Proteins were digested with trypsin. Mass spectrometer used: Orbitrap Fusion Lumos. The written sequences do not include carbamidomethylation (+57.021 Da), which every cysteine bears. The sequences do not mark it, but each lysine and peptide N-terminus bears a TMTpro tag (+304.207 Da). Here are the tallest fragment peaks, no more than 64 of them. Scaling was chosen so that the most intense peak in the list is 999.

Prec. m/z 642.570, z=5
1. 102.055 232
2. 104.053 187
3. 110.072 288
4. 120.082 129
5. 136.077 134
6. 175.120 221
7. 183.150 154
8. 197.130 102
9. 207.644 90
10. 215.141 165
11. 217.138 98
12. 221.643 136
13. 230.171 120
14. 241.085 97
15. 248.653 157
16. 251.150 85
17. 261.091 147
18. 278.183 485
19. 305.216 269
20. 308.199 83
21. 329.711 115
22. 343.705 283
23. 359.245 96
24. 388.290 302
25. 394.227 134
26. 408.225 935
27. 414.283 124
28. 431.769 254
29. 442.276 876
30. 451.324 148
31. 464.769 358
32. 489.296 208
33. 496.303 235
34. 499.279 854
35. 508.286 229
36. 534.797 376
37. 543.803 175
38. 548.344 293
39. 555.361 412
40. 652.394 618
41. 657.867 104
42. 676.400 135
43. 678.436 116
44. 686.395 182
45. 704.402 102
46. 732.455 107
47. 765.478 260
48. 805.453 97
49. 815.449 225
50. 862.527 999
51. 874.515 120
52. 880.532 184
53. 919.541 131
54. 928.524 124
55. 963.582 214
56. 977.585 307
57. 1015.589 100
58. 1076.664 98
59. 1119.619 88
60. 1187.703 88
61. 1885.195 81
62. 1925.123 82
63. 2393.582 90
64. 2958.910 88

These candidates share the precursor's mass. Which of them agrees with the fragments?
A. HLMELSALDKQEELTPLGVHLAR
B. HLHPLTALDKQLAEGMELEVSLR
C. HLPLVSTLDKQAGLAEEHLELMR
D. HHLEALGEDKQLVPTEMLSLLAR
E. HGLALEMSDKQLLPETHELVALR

A

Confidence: secure
Marked peaks:
immonium E 102.055
immonium M 104.053
immonium H 110.072
y1 175.120
LT-H2O internal 197.130
LT internal 215.141
b1++ 221.643
y4++ 248.653
HL internal 251.150
ME internal 261.091
b2++ 278.183
whole tag 305.216
b3++ 343.705
y3 359.245
b4++ 408.225
a1 414.283
y8++ 431.769
b1 442.276
b5++ 464.769
y4 496.303
b6-H2O++ 499.279
b6++ 508.286
b7-H2O++ 534.797
b7++ 543.803
DK internal 548.344
b2 555.361
y6 652.394
b9++ 657.867
DKQ internal 676.400
b3 686.395
y7 765.478
b4 815.449
y8 862.527
b5 928.524
y9 963.582
y10 1076.664
y11-H2O 1187.703